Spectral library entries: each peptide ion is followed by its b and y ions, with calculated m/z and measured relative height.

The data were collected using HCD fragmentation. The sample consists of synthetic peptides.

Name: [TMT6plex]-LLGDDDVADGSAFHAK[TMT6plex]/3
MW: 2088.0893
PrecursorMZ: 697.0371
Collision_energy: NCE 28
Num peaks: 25
292.690 82 y3++
343.254 20 b1
366.224 37 y4++
376.276 56 y1
401.742 21 y5++
445.258 12 y6++
447.313 89 y2
456.338 9 b2
473.769 100 y7++
531.282 14 y8++
566.801 20 y9++
584.372 89 y3
616.335 27 y10++
628.387 14 b4
731.440 37 y4
743.414 18 b5
821.899 35 b14++
857.418 25 b15++
858.441 60 b6
957.509 33 b7
1028.546 16 b8
1061.558 16 y8
1143.573 44 b9
1358.664 18 b12
1505.732 19 b13

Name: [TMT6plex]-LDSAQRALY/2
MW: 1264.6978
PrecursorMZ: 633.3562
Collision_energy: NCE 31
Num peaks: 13
182.081 9 y1
295.165 9 y2
343.254 17 b1
450.759 52 b6++
458.281 74 b2
486.277 26 b7++
542.819 48 b8++
545.313 17 b3
616.350 43 b4
721.399 4 y6
744.409 22 b5
808.431 100 y7
923.458 39 y8

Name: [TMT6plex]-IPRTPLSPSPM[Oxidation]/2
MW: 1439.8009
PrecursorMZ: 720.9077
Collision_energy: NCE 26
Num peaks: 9
263.106 91 y2
343.254 100 b1
447.191 18 y4
497.816 9 b7++
589.858 27 b9++
638.385 9 b10++
994.625 27 b7
1098.561 73 y10
1178.709 45 b9

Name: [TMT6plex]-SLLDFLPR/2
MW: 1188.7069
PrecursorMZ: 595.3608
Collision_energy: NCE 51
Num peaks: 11
175.119 36 y1
272.172 31 y2
317.202 40 b1
385.256 5 y3
430.286 40 b2
532.324 33 y4
543.370 19 b3
647.351 2 y5
658.397 100 b4
760.435 1 y6
805.466 4 b5

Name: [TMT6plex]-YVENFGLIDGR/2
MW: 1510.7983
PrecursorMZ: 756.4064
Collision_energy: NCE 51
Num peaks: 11
175.119 34 y1
232.140 100 y2
347.167 9 y3
393.234 55 b1
492.302 22 b2
621.345 26 b3
630.357 1 y6
735.387 26 b4
777.425 1 y7
882.456 3 b5
939.477 4 b6

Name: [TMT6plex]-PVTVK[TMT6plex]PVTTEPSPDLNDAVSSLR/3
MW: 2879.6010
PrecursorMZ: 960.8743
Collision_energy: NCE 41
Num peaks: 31
175.119 30 y1
288.203 8 y2
375.235 5 y3
426.291 28 b2
462.267 14 y4
492.336 45 b5++
527.339 43 b3
540.863 5 b6++
561.336 7 y5
590.397 20 b7++
626.407 31 b4
632.373 100 y6
640.921 21 b8++
691.445 17 b9++
747.400 14 y7
755.966 28 b10++
804.492 8 b11++
848.008 10 b12++
861.442 14 y8
954.048 10 b14++
974.527 73 y9
983.665 17 b5
1089.553 10 y10
1179.786 5 b7
1186.606 27 y11
1273.638 10 y12
1370.691 61 y13
1499.734 7 y14
1600.781 6 y15
1701.829 5 y16
1897.950 8 y18

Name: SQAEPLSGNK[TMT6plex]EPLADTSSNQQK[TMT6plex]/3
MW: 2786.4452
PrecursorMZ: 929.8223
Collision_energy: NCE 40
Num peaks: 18
216.098 100 b2
287.135 38 b3
376.276 39 y1
416.178 4 b4
504.334 23 y2
632.393 12 y3
746.436 14 y4
833.468 11 y5
1009.550 1 y14++
1021.548 16 y7
1038.060 2 y15++
1081.576 3 y16++
1136.574 10 y8
1186.645 5 y18++
1207.612 9 y9
1320.696 2 y10
1370.711 3 b11
1417.748 16 y11

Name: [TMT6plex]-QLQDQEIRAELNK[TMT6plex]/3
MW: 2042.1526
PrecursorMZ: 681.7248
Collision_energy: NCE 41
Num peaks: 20
358.229 75 b1
376.276 100 y1
471.313 35 b2
480.295 4 y6++
490.319 31 y2
536.837 34 y7++
599.371 27 b3
601.359 4 y8++
603.403 25 y3
665.388 36 y9++
714.398 55 b4
720.886 5 b10++
722.901 4 y10++
732.445 18 y4
786.931 6 y11++
803.482 28 y5
842.457 21 b5
843.473 27 y12++
971.500 27 b6
1084.584 5 b7

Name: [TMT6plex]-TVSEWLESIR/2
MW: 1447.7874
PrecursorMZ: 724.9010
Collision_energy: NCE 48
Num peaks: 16
175.119 100 y1
288.203 15 y2
331.218 55 b1
375.235 36 y3
430.286 25 b2
504.278 5 y4
517.318 24 b3
617.362 4 y5
646.361 68 b4
803.441 9 y6
832.440 19 b5
932.484 1 y7
945.524 4 b6
1019.516 3 y8
1074.567 2 b7
1118.584 1 y9

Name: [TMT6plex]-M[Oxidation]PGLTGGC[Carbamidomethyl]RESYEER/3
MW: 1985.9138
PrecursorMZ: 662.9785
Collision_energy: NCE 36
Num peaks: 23
175.119 68 y1
304.162 86 y2
377.206 21 b1
433.204 4 y3
484.725 3 y7++
531.280 6 b3
588.297 3 b9++
596.267 6 y4
621.762 15 y10++
644.364 7 b4
652.818 1 b10++
672.286 4 y11++
683.299 19 y5
696.334 3 b11++
728.828 2 y12++
745.412 4 b5
757.339 5 y13++
777.866 4 b12++
805.865 100 y14++
812.342 20 y6
842.387 15 b13++
859.455 3 b7
906.908 7 b14++

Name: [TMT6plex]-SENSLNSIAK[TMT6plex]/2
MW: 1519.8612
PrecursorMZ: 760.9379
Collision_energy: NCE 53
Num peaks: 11
317.202 100 b1
376.276 49 y1
446.245 92 b2
447.313 40 y2
560.288 84 b3
560.397 6 y3
647.320 68 b4
647.429 4 y4
760.404 16 b5
874.447 21 b6
961.479 3 b7

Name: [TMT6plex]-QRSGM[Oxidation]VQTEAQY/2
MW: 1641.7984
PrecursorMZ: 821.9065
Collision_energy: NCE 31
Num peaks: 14
182.081 6 y1
310.140 11 y2
452.747 2 b6++
516.777 12 b7++
567.300 13 b8++
631.822 90 b9++
667.340 59 b10++
731.370 100 b11++
904.487 6 b6
1032.546 15 b7
1133.594 6 b8
1262.636 34 b9
1333.673 30 b10
1461.732 5 b11